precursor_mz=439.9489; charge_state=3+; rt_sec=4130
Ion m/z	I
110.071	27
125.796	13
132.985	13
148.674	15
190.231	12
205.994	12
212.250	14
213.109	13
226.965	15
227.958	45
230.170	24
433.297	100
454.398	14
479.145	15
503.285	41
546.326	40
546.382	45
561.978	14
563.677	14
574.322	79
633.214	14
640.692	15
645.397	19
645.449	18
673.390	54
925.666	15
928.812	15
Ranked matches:
1. [TMT6plex]-IC[Carbamidomethyl]AVVLGK[TMT6plex] (confident)
Mods: a TMT 6/10/11-plex tag on the N-terminus, carbamidomethylation on C2 and a TMT 6/10/11-plex tag on K8; Formula: C54[13C]8H110N12[15N]2O14S; Error: -0.5 ppm; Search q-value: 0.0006; Organism: Drosophila melanogaster; Precursor neutral mass: 1316.825 Da; Order not shown by the fragments: I1-C2, G7-K8
Interpreted peaks:
ion	m/z
cleaved tag	230.17
y2	433.30
b2	503.29
a3	546.33
y3	546.38
b3	574.32
a4	645.40
y4	645.45
b4	673.39

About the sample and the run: This sample is of Drosophila melanogaster origin. Conditions of this sample: material: embryos; time: 18-24 h after egg laying; extract: anti-HA immunoprecipitation; mixed conditions: BRWD3-HA IP and Oregon-R control IP, 3 replicates each. Proteins were proteolysed with trypsin. Tandem mass spectra were obtained on Orbitrap Fusion by means of HCD fragmentation.